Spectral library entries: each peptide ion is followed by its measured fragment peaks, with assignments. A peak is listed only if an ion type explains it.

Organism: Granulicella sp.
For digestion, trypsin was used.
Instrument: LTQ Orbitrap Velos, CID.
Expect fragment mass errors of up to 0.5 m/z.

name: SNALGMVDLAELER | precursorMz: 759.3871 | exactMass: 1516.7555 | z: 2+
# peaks
273.1 | 160 <b3>
304.2 | 56 <y2>
358.3 | 48 <a4>
386.1 | 88 <b4>
417.2 | 129 <y3>
546.4 | 339 <y4>
547.3 | 90 <y4 iso1>
557.2 | 147 <b6-NH3>
574.3 | 121 <b6>
617.4 | 345 <y5>
623.4 | 107 <y11 2+>
655.3 | 108 <b7-H2O>
656.3 | 215 <b7-NH3>
659.1 | 126 <y12 2+>
673.4 | 210 <b7>
674.5 | 45 <b7 iso1>
730.5 | 106 <y6>
750.3 | 175 <precursor-H2O 2+>
788.5 | 97 <b8>
845.5 | 808 <y7>
846.4 | 363 <y7 iso1>
884.5 | 103 <b9-NH3>
901.6 | 130 <b9>
944.6 | 806 <y8>
945.6 | 252 <y8 iso1>
954.6 | 51 <b10-H2O>
955.6 | 51 <b10-NH3>
972.5 | 279 <b10>
1075.7 | 283 <y9>
1076.6 | 61 <y9 iso1>
1101.6 | 129 <b11>
1132.6 | 999 <y10>
1133.7 | 424 <y10 iso1>
1214.7 | 109 <b12>
1245.8 | 214 <y11>
1247.0 | 57 <y11 iso1>
1316.7 | 72 <y12>
1343.8 | 74 <b13>
1344.8 | 53 <b13 iso1>
END
Estimated probability: 0.99